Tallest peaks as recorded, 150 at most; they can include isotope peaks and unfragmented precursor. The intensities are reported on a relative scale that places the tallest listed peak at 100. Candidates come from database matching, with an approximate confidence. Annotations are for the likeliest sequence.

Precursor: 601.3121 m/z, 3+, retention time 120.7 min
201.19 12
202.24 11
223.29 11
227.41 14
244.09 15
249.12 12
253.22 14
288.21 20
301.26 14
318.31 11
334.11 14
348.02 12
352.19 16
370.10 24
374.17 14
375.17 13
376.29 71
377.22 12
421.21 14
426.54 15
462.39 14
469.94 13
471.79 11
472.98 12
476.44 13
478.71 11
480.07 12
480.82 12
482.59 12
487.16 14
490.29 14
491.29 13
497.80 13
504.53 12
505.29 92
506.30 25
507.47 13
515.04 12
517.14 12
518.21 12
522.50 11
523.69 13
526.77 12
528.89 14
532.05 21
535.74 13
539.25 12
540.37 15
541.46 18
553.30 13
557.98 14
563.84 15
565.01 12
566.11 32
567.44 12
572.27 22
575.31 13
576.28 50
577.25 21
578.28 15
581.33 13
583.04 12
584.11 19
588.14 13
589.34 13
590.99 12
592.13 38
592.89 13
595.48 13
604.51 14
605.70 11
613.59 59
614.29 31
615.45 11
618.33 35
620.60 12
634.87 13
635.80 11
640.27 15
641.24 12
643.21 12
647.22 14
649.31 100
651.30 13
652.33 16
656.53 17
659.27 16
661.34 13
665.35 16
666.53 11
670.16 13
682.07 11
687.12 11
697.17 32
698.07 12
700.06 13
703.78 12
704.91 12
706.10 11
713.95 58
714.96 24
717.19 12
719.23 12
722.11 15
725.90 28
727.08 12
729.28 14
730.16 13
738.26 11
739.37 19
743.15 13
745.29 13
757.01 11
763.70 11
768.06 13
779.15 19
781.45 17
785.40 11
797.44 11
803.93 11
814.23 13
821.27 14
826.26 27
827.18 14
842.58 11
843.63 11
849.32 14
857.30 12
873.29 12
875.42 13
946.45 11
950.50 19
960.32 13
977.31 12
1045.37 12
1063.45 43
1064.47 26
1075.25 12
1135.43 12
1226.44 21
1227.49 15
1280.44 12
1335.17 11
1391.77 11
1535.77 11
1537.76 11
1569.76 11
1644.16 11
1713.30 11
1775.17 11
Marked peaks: {"376.29": "y1", "505.29": "y2", "576.28": "y3", "739.37": "y4", "725.90": "y11++", "352.19": "b3", "821.27": "b8", "1063.45": "b10", "1226.44": "b11", "613.59": "b11++", "649.31": "b12++", "713.95": "b13++", "334.11": "b3-H2O", "421.21": "a4", "377.22": "y1 13C", "506.30": "y2 13C", "577.25": "y3 13C", "1064.47": "b10 13C", "1227.49": "b11 13C"}
Suggested sequence: FGFPEGSVELYAEK(tmt) [0.99]
Mods: a TMT 6/10/11-plex tag on K14
Monoisotopic mass: 1800.9137 Da
Error: +0.4 ppm
Explained intensity: 27%
Bonds covered: 6 of 13
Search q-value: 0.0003
Protein match: Small ribosomal subunit protein uS3 (RPS3, P23396)
Species: Homo sapiens
Measured neutral mass: 1800.914 Da

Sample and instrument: The sample was sourced from Homo sapiens. The enzyme used for digestion was trypsin. The spectra come from Orbitrap Fusion, and fragmentation was by CID. Fragment m/z values are accurate only to about 0.5.